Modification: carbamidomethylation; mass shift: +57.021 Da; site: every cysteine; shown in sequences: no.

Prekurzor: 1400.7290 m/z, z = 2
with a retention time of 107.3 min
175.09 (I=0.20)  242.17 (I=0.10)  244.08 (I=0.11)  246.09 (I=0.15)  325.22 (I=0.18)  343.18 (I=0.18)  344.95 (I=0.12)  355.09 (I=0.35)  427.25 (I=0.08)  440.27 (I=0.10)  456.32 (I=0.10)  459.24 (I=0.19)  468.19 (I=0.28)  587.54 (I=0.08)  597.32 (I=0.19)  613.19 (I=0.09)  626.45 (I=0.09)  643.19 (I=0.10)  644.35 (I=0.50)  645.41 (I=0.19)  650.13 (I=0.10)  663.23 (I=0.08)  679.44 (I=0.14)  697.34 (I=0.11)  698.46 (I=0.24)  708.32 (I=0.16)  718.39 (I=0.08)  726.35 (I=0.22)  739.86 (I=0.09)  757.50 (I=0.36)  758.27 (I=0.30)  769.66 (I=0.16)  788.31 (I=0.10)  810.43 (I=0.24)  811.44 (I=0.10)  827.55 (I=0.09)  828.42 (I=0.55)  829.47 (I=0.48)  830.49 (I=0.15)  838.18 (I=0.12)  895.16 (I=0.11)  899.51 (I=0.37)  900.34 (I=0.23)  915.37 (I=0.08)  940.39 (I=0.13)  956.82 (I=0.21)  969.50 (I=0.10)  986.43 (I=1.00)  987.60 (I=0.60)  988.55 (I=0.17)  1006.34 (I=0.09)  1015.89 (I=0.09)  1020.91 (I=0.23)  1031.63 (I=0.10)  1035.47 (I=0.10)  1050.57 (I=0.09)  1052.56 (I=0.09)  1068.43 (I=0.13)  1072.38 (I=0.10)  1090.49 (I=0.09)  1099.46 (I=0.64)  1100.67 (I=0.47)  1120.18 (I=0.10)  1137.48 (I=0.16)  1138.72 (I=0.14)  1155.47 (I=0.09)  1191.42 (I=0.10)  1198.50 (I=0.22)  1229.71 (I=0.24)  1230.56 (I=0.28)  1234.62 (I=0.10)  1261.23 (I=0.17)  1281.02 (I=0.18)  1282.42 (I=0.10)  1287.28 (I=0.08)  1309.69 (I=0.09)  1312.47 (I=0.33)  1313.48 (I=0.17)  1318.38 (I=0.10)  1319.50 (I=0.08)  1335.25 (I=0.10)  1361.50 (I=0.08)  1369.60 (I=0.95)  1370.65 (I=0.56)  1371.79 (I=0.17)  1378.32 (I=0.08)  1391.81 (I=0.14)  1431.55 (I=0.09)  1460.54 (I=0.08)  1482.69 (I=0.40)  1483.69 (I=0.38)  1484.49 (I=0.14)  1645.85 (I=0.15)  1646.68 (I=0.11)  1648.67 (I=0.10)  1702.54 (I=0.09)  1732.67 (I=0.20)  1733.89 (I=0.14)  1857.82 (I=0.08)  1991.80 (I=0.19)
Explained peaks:
175.09	y(1)
242.17	b(3)
246.09	y(2)
325.22	b(4)-H2O
343.18	b(4)
344.95	y(3)
440.27	b(5)
459.24	y(4)
644.35	y(6)
645.41	y(6) isotope
697.34	b(7)
757.50	y(7)
810.43	b(8)
811.44	b(8) isotope
828.42	y(8)
899.51	y(9)
900.34	y(9) isotope
969.50	y(10)-NH3
986.43	y(10)
987.60	y(10) isotope
1050.57	b(10)-H2O
1052.56	y(20)++
1068.43	b(10)
1099.46	y(11)
1137.48	b(11)-H2O
1155.47	b(11)
1198.50	y(12)
1229.71	y(23)++
1312.47	y(13)
1313.48	y(13) isotope
1318.38	b(12)
1319.50	b(12) isotope
1369.60	y(14)
1370.65	y(14) isotope
1391.81	precursor-H2O++
1431.55	b(13)
1460.54	a(14)
1482.69	y(15)
1483.69	y(15) isotope
1645.85	y(16)
1646.68	y(16) isotope
1732.67	y(17)
Match: AGITPEQIEESYIGNVLSAALGQNVAR
Confidence: high
Modified residues: none
Monoisotopic mass: 2799.4403 Da
Error: +1.1 ppm
Explained intensity: 56%
Source protein: Acetyl-CoA acetyltransferase (HMPREF0389_00745, D6GPX2)
Organism: Filifactor alocis
Observed mass: 2799.443 Da
Residues whose order the peaks leave open: A1-I3, E6-Q7, G22-Q23

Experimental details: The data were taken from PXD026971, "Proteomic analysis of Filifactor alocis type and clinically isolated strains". Sample species: Filifactor alocis. Experimental condition: material: cells; medium: fastidious anaerobe agar; time: 3 days; extract: tryptic digest (PreOmics iST). Digestion protease: trypsin. Fragmentation: HCD; instrument: Orbitrap Fusion. The fragment scans are low resolution (about ±0.5 m/z).